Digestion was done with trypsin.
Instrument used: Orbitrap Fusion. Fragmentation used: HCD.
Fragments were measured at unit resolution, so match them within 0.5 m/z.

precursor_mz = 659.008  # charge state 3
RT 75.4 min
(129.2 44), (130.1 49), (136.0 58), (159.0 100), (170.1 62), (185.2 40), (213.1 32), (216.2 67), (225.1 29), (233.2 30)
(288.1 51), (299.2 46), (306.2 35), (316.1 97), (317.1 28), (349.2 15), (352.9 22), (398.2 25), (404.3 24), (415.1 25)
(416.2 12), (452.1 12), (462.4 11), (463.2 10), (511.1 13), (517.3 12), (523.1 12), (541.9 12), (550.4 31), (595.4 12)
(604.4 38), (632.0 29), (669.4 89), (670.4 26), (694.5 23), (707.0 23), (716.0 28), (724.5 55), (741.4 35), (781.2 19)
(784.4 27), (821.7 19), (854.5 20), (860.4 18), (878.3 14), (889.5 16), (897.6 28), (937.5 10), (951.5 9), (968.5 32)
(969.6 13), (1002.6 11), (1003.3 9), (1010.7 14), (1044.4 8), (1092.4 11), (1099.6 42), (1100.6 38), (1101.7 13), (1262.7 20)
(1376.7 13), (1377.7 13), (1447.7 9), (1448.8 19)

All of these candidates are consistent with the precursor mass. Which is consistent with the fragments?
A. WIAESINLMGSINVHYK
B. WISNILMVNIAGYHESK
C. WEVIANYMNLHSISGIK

Answer: C
Matching the b and y ions to the spectrum gives 2 for A, 0 for B and 18 for C.

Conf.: high
Peak assignments: 129.2 (y1-H2O), 136.0 (imm Y), 159.0 (imm W), 288.1 (a2), 299.2 (y3-H2O), 316.1 (b2), 404.3 (y4), 415.1 (b3), 517.3 (y5), 550.4 (y10^2+), 604.4 (y6), 632.0 (y11^2+), 724.5 (y13^2+), 741.4 (y7), 781.2 (y14^2+), 854.5 (y8), 951.5 (y9-NH3), 968.5 (y9), 969.6 (y9 13C), 1099.6 (y10), 1262.7 (y11), 1376.7 (y12), 1377.7 (y12 13C), 1447.7 (y13)